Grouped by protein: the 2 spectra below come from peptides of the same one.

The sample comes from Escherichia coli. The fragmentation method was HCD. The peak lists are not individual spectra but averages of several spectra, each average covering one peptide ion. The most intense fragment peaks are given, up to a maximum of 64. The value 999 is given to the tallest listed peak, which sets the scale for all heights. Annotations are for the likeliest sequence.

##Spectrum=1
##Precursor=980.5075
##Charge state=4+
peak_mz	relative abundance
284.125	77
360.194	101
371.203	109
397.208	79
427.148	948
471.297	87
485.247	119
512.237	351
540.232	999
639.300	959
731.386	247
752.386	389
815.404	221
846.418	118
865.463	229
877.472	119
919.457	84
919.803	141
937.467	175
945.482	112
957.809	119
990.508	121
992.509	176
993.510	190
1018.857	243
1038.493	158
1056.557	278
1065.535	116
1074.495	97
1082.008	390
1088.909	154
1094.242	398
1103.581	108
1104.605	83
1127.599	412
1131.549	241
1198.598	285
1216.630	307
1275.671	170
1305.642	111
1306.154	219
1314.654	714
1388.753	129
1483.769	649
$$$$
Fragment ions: 371.20: y3, 485.25: y4, 731.39: y6, 846.42: y7, 945.48: y8, 815.40: y14(2+), 1038.49: y18(2+), 1082.01: y19(2+), 1131.55: y20(2+), 1314.65: y24(2+), 919.46: y25(3+), 1018.86: y28(3+), 1056.56: y29(3+), 1094.24: y30(3+), 427.15: b4, 540.23: b5, 639.30: b6, 752.39: b7, 865.46: b8, 1388.75: b13, 1305.64: y24-H2O(2+), 1306.15: y24-NH3(2+), 1483.77: y27-NH3(2+), 284.13: a3, 512.24: a5, 919.80: y25(3+) iso1
First choice: E(pyro)AEDLVLIALNKPVGIVSTTEDGERDNIVDFVNHSK (prob. 0.99)

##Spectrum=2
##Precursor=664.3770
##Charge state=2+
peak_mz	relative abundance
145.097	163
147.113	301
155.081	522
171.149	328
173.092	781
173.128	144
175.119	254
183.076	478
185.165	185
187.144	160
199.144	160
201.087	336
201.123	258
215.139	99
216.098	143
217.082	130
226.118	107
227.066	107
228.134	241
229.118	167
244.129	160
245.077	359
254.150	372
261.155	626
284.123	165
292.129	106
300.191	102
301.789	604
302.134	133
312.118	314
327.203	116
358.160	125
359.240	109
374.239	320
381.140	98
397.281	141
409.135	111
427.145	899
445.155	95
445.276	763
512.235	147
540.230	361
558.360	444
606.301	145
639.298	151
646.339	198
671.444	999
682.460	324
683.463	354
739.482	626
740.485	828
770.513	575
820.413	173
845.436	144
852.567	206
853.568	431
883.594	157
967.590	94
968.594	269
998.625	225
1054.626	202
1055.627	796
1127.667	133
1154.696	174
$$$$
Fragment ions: 147.11: y1, 261.16: y2, 374.24: y3, 445.28: y4, 558.36: y5, 671.44: y6, 770.51: y7, 883.59: y8, 998.63: y9, 1127.67: y10, 201.09: b2, 445.16: b4, 244.13: y2-NH3, 183.08: b2-H2O, 312.12: b3-H2O, 427.15: b4-H2O, 540.23: b5-H2O, 639.30: b6-H2O, 173.09: a2, 302.13: a3, 201.12: int. DL-CO, 217.08: int. ED-CO, 227.07: int. ED-H2O, 228.13: int. LN, 229.12: int. DL, 245.08: int. ED, 358.16: int. EDL, 397.28: int. VLIA
First choice: EAEDLVLIALNK (prob. 0.99)

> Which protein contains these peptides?
Dual-specificity RNA pseudouridine synthase RluF (rluF, P32684).

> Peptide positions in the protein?
EAEDLVLIALNK (63-74), EAEDLVLIALNKPVGIVSTTEDGERDNIVDFVNHSK (63-98).

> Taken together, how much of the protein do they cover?
36 of 290 amino acid residues (12%).